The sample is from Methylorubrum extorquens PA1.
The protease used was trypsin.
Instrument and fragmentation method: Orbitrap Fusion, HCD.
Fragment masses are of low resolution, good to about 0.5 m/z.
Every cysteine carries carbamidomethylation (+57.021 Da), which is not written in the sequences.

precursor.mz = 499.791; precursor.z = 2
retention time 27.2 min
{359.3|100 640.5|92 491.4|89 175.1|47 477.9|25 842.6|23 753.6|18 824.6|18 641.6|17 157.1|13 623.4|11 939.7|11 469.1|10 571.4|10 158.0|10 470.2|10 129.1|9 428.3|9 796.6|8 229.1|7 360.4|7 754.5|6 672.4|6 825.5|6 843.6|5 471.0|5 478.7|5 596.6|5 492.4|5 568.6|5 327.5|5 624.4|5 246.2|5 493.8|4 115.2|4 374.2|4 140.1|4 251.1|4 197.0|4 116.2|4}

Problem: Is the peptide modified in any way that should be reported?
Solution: No reportable modification.

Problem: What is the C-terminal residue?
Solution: Arginine, written R.

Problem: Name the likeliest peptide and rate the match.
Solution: RGITPDLAR (99%)

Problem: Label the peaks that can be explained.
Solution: 175.1 y(1); 246.2 y(2); 359.3 y(3); 571.4 y(5); 672.4 y(6); 842.6 y(8); 327.5 b(3); 428.3 b(4); 640.5 b(6); 753.6 b(7); 824.6 b(8); 157.1 y(1)-H2O; 197.0 b(2)-NH3; 623.4 b(6)-NH3; 129.1 a(1); 796.6 a(8); 360.4 y(3) iso1; 624.4 b(6)-NH3 iso1; 641.6 b(6) iso1; 754.5 b(7) iso1; 843.6 y(8) iso1

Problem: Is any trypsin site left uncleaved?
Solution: 1: after R1.

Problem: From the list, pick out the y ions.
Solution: y1, y2, y3, y5, y6 and y8.